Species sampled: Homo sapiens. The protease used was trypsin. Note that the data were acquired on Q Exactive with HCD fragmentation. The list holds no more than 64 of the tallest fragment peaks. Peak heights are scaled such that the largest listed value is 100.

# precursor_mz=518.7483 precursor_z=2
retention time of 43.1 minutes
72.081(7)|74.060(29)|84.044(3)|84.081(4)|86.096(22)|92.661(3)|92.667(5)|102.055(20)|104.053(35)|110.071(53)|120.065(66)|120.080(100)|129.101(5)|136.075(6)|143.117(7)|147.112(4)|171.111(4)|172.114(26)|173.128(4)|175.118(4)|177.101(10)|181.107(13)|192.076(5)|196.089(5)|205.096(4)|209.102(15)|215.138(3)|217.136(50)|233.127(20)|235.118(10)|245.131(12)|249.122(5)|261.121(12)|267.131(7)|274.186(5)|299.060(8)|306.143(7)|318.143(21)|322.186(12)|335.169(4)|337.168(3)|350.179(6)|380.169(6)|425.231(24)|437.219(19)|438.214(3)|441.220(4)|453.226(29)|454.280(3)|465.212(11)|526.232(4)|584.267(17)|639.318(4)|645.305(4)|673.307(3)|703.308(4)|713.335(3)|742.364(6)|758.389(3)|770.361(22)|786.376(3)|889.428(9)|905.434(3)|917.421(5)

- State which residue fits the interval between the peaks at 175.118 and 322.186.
  The gap comes to 147.068. The residue that fits is phenylalanine (F), residue mass 147.068.

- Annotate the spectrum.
  imm L/I: 86.096
imm M: 104.053
imm H: 110.071
imm F: 120.080
y1: 175.118
y2: 322.186
a4: 425.231
b4: 453.226
b5: 584.267

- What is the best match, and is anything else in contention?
  MAHLMMFR
Confidence in the match: very high
Also possible: none in contention